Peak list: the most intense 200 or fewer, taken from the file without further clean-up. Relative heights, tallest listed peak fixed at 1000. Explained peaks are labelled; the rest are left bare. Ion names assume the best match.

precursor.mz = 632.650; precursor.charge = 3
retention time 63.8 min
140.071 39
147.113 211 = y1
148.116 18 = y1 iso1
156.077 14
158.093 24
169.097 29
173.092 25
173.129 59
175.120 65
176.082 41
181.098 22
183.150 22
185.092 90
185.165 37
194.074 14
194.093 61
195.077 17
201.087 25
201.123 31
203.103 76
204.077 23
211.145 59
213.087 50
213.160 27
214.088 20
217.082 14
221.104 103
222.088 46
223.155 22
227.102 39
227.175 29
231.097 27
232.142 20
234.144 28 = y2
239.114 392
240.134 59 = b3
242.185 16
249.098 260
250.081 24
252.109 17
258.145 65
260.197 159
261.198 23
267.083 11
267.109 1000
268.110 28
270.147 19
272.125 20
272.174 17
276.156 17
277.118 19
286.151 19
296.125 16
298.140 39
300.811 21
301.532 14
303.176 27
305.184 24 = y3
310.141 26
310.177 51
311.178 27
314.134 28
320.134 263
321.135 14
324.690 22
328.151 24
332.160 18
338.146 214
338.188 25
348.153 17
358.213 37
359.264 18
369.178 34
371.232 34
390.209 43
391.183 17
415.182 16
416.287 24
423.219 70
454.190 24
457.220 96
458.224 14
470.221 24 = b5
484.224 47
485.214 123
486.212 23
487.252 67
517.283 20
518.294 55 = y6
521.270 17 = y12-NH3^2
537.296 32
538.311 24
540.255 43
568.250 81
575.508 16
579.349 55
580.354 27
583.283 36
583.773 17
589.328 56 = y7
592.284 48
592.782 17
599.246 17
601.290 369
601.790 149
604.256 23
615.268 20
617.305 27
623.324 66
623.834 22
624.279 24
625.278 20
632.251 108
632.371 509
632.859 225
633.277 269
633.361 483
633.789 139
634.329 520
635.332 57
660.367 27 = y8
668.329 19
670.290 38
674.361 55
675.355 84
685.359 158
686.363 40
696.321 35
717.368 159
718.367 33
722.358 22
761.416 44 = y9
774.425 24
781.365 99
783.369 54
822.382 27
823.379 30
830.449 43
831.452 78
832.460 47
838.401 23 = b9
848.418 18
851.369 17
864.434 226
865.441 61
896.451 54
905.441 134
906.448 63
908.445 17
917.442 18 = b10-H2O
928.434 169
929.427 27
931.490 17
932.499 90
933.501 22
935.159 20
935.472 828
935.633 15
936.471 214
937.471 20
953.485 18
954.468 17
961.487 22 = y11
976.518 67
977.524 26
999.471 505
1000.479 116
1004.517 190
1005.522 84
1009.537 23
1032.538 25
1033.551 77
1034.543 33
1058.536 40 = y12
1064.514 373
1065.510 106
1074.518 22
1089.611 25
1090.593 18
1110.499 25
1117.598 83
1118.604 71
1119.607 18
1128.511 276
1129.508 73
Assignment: AAPTEPAEAPEATAAGGVASK [very likely, 90%]
Bond coverage: 11 of 20; Protein: Triokinase/FMN cyclase (Tkfc, Q4KLZ6); Species: Rattus norvegicus; Precursor neutral mass: 1894.928 Da; Order not fixed by the main ion series: A1-P3, T4-E5, P6-A9, E11-A12, G16-V18

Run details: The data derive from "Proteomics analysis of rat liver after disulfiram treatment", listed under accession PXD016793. The sample was sourced from Rattus norvegicus. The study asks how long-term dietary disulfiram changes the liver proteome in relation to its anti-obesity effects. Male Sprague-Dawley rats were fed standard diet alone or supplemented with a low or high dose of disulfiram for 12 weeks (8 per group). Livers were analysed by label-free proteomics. Protein cleavage by trypsin. The instrument in this experiment was Q Exactive; ions were fragmented by HCD.